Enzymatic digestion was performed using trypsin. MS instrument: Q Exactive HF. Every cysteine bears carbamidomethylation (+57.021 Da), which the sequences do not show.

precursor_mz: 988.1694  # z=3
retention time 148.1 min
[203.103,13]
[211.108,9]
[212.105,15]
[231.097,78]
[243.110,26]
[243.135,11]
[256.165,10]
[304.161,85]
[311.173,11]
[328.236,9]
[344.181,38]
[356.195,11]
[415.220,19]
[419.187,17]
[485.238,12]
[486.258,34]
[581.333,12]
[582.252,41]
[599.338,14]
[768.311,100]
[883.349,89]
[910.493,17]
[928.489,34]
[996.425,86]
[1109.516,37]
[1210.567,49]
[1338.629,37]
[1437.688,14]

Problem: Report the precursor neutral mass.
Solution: 2961.486 Da, where the mass equals 3 times (m/z − 1.00728).

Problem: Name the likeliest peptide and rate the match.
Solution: TELAALTDLINQLEVQTLLDGEYDER
Confidence in the match: 99%

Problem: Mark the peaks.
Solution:
768.311 y6
883.349 y7
996.425 y8
304.161 y2
231.097 b2
1210.567 y10
582.252 y4
344.181 b3
1109.516 y9
1338.629 y11
928.489 b9
486.258 b5
243.110 int(NQ)
415.220 b4
910.493 b9-H2O
419.187 y3
1437.688 y12
599.338 b6
203.103 a2
581.333 b6-H2O
485.238 int(NQLE)
243.135 int(EL)
356.195 int(INQ)
256.165 int(LAA)

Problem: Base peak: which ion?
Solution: The peak at m/z 768.311 belongs to y6, i.e. the last 6 residues (GEYDER), charge 1+.

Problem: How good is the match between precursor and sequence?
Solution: m/z (calc) = 988.1679; error = +1.5 ppm.